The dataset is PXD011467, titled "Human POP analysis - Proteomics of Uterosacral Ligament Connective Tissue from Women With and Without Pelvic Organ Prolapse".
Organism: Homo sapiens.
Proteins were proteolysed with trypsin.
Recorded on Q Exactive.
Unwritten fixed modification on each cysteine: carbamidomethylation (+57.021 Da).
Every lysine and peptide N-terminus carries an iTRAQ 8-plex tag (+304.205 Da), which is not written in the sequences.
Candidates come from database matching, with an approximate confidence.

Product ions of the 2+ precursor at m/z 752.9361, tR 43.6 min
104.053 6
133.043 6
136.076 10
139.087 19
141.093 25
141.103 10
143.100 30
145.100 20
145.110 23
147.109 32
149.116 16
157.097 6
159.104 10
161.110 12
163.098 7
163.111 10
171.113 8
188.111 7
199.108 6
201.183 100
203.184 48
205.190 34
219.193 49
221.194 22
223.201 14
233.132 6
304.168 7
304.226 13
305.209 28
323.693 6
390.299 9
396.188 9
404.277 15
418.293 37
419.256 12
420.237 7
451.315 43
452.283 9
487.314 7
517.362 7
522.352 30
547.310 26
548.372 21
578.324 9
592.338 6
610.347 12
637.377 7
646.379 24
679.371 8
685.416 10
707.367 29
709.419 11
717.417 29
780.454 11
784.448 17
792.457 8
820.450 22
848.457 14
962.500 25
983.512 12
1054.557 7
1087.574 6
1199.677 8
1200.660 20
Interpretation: ICELYAK [65%]; alternatively LCELYAK [30%]
Neutral mass: 1503.858 Da
Peaks accounted for, taking the likeliest candidate: 133.043 [immonium C(cam)], 136.076 [immonium Y], 305.209 [cleaved tag], 390.299 [a1], 418.293 [b1], 451.315 [y1], 522.352 [y2], 578.324 [b2], 679.371 [a3], 685.416 [y3], 707.367 [b3], 792.457 [a4], 820.450 [b4], 983.512 [b5], 1054.557 [b6], 1087.574 [y6]